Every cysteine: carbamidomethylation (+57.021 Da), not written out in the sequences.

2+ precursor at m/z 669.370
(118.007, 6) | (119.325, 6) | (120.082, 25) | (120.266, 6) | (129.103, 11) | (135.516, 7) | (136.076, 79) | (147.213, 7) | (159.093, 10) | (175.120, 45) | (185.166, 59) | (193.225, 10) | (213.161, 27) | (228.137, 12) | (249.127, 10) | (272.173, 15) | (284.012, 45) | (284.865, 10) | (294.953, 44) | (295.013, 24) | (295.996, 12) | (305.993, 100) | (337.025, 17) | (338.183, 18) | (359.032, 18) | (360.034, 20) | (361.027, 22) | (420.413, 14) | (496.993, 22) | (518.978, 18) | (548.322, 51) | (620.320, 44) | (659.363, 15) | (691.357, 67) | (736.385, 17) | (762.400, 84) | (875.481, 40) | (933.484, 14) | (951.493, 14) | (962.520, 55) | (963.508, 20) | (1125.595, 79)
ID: LVYSLAALMNSR (confidence 0.99)
Modified residues: none; Molecular formula: C59H100N16O17S; Calculated monoisotopic mass: 1336.7173 Da; Share of listed intensity explained: 48%; Order not fixed by the main ion series: L1-V2, L8-S11
Identified fragments: 136.08 (Imm-Y), 175.12 (y1+), 185.17 (a2+), 213.16 (b2+), 620.32 (y5+), 691.36 (y6+), 762.40 (y7+), 875.48 (y8+), 962.52 (y9+), 1125.60 (y10+)

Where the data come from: Origin (species): Homo sapiens. The peptides result from digestion with trypsin. Precursors were fragmented using HCD.